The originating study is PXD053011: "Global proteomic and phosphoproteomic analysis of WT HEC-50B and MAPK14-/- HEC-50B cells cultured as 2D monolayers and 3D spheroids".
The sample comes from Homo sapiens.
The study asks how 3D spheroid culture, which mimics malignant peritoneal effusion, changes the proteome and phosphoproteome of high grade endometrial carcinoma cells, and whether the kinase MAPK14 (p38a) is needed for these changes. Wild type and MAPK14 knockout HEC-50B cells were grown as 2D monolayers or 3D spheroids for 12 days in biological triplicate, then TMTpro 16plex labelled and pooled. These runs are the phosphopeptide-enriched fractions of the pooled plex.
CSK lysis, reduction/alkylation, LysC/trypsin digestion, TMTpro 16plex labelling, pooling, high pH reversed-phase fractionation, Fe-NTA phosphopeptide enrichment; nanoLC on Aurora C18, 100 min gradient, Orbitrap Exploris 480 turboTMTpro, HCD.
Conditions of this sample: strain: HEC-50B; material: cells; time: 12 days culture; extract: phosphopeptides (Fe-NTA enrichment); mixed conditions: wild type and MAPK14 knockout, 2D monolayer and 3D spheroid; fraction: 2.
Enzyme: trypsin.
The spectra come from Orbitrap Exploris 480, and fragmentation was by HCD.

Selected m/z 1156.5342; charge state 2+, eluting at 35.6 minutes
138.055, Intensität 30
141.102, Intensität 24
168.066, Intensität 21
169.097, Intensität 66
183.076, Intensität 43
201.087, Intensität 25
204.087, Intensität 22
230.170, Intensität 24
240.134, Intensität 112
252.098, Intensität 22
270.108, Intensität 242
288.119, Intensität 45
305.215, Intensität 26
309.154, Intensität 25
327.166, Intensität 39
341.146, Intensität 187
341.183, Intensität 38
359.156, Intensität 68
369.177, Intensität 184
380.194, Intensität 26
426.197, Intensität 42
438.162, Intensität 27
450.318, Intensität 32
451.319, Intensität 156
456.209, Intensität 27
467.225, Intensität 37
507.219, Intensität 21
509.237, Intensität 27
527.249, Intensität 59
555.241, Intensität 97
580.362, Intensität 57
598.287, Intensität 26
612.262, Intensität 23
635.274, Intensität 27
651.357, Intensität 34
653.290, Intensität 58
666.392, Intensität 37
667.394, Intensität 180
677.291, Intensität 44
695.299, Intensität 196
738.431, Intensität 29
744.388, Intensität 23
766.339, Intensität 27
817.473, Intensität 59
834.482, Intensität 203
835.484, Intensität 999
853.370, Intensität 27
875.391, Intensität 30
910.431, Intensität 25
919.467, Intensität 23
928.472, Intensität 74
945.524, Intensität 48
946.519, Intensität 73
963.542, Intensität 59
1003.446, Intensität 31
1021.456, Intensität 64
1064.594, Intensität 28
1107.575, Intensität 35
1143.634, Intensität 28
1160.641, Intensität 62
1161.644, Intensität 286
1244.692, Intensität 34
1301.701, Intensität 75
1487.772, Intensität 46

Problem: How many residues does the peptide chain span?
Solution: Number of residues: 20.

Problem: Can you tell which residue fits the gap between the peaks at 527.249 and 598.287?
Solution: Observed 71.038, residue mass 71.037, matched to alanine (A).

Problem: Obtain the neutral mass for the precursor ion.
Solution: 2311.054 Da [(m/z − 1.00728) × 2].

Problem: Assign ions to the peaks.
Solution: 451.319 (y1); 580.362 (y2); 667.394 (y3); 738.431 (y4); 835.484 (y5); 963.542 (y6); 1064.594 (y7); 1161.644 (y8); 201.087 (b2); 288.119 (b3); 359.156 (b4); 456.209 (b5); 527.249 (b6); 598.287 (b7); 817.473 (y5-H2O); 945.524 (y6-H2O); 946.519 (y6-NH3); 1143.634 (y8-H2O); 1244.692 (y9-H3PO4); 1301.701 (y10-H3PO4); 651.357 (y10-H3PO4^2); 1487.772 (y12-H3PO4); 744.388 (y12-H3PO4^2); 928.472 (y16-H3PO4^2); 183.076 (b2-H2O); 270.108 (b3-H2O); 341.146 (b4-H2O); 509.237 (b6-H2O); 766.339 (b9-H2O); 141.102 (internal-AP-CO); 169.097 (internal-AP); 240.134 (internal-APA); 309.154 (internal-PTQ-H2O); 327.166 (internal-PTQ); 369.177 (internal-PAAE); 426.197 (internal-PAAEG); 555.241 (internal-PAAEGE); 305.215 (tag ion)

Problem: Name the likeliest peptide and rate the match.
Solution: (+42.01)-SASAPAAEGEGT(+79.97)PTQPASEK(+304.21)
Estimated confidence: firm
Lower-ranked matches: n/a

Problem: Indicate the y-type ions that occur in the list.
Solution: y1, y2, y3, y4, y5, y6, y7 and y8.

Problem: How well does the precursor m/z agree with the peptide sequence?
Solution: The calculated m/z equals 1156.5344; accordingly, the error equals -0.1 ppm.